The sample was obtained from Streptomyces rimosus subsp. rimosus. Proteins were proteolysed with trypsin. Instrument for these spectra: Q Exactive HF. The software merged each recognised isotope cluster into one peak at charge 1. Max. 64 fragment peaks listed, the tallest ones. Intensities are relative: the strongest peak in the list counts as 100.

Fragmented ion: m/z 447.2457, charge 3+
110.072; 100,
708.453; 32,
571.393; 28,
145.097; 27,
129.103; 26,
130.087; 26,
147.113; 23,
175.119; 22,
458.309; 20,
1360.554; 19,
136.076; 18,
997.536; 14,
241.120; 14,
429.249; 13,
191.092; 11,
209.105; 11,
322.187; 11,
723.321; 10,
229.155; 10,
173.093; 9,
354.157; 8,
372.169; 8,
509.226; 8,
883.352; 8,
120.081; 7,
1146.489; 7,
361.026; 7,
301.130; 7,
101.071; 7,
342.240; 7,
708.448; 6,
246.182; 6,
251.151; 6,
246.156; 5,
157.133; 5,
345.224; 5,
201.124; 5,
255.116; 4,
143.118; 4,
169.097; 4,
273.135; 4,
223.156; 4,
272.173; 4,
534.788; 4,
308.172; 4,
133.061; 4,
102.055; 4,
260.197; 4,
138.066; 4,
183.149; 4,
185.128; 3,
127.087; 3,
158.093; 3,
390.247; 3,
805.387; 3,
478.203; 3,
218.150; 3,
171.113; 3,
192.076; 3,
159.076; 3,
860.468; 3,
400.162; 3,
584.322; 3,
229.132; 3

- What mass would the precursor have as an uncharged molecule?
  1338.715 Da = 3 × (m/z − 1.00728).

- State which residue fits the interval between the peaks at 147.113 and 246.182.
  A gap of 99.069 fits valine (V), residue mass 99.068.

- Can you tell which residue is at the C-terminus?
  Lysine [K].

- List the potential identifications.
  TAVAHEIDGTVVK (prob. 0.99)

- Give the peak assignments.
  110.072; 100 Imm-H,
708.453; 32 ?,
571.393; 28 ?,
145.097; 27 a2+,
129.103; 26 y1-H2O+,
130.087; 26 y1-NH3+,
147.113; 23 y1+,
175.119; 22 ?,
458.309; 20 ?,
1360.554; 19 ?,
136.076; 18 ?,
997.536; 14 y9+,
241.120; 14 ?,
429.249; 13 ?,
191.092; 11 ?,
209.105; 11 ?,
322.187; 11 ?,
723.321; 10 ?,
229.155; 10 y2-NH3+,
173.093; 9 b2+,
354.157; 8 ?,
372.169; 8 ?,
509.226; 8 ?,
883.352; 8 ?,
120.081; 7 ?,
1146.489; 7 ?,
361.026; 7 ?,
301.130; 7 ?,
101.071; 7 ?,
342.240; 7 ?,
708.448; 6 ?,
246.182; 6 y2+,
251.151; 6 ?,
246.156; 5 ?,
157.133; 5 ?,
345.224; 5 ?,
201.124; 5 ?,
255.116; 4 ?,
143.118; 4 ?,
169.097; 4 ?,
273.135; 4 ?,
223.156; 4 ?,
272.173; 4 ?,
534.788; 4 y10++,
308.172; 4 internal VAH,
133.061; 4 ?,
102.055; 4 Imm-E,
260.197; 4 ?,
138.066; 4 ?,
183.149; 4 ?,
185.128; 3 ?,
127.087; 3 ?,
158.093; 3 ?,
390.247; 3 ?,
805.387; 3 ?,
478.203; 3 ?,
218.150; 3 ?,
171.113; 3 ?,
192.076; 3 ?,
159.076; 3 ?,
860.468; 3 y8+,
400.162; 3 ?,
584.322; 3 y11++,
229.132; 3 ?

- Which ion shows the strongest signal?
  m/z 110.072 is assigned as Imm-H, that is, the immonium ion of histidine.